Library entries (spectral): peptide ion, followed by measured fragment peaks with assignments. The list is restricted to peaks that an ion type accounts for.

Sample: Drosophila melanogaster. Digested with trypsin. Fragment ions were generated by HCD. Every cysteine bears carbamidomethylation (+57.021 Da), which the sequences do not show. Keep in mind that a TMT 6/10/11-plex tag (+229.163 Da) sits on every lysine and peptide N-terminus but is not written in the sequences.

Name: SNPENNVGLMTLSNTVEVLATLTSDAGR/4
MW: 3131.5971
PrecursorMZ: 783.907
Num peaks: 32
104.053 17 Imm-M
112.087 12 Imm-R-NH3
158.093 15 y1-NH3
175.119 26 y1
187.144 25 internal TL-CO
201.124 13 internal LS
215.114 14 y2-NH3
215.139 14 internal TL
216.098 12 internal NT
229.093 13 internal NN
229.119 13 internal VE
230.170 14 cleaved tag
285.119 16 internal SNT-H2O
286.151 12 y3-NH3
303.130 13 internal SNT
303.178 100 y3
317.202 15 b1
403.250 11 a2
413.235 11 b2-H2O
431.245 98 b2
505.237 16 y5
606.284 34 y6
629.346 11 a4
657.341 55 b4
719.368 21 y7
771.384 39 b5
820.418 29 y8
857.434 15 a6
885.427 49 b6
891.455 29 y9
1004.536 16 y10
1041.517 39 b8
Probability: 0.99